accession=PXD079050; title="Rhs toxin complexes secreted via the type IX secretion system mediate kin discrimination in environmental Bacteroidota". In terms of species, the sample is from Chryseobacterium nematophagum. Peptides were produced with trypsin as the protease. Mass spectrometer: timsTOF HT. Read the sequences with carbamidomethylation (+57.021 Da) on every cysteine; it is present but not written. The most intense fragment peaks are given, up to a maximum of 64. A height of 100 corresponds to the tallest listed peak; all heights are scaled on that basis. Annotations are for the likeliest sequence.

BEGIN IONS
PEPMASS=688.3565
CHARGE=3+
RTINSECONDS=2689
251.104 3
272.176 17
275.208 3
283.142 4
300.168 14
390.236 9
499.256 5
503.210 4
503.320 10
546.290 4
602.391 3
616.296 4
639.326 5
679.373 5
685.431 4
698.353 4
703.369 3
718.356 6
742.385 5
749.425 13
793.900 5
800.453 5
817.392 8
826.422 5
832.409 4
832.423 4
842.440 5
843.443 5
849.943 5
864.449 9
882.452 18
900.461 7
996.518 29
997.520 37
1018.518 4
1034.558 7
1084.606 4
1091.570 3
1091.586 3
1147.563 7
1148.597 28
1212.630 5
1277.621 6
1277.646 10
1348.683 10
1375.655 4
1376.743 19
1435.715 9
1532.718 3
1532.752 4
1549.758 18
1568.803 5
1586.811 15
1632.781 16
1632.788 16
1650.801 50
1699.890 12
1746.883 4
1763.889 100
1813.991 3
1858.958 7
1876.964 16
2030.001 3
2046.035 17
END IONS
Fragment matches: a2 (272.176), y2 (275.208), b2 (300.168), y3 (390.236), y4 (503.320), y10 2+ (546.290), y5 (602.391), y12 2+ (639.326), y6-CH4SO (685.431), b6-NH3 (698.353), y14 2+ (718.356), y6 (749.425), y7-CH4SO (800.453), y16-NH3 2+ (817.392), y7 (864.449), y17 2+ (882.452), y9 (1034.558), y11-CH4SO (1084.606), y10 (1091.570), y11 (1148.597), y12 (1277.646), y13 (1348.683), y14 (1435.715), y15-NH3 (1532.718), y15 (1549.758), y16-CH4SO (1586.811), y16-H2O (1632.788), y16 (1650.801), y17-CH4SO (1699.890), y17-NH3 (1746.883), y17 (1763.889), y18-H2O (1858.958), y18 (1876.964)
Matches:
1. WLITNSAEGGGLDM(ox)VIDKK (very high)
Mods: oxidation on M14 | Chemical formula: C90H147N23O30S | Theoretical neutral mass: 2062.0405 Da | Intensity explained: 66% | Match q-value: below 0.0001 | Precursor neutral mass: 2062.048 Da | Order not shown by the fragments: G11-L12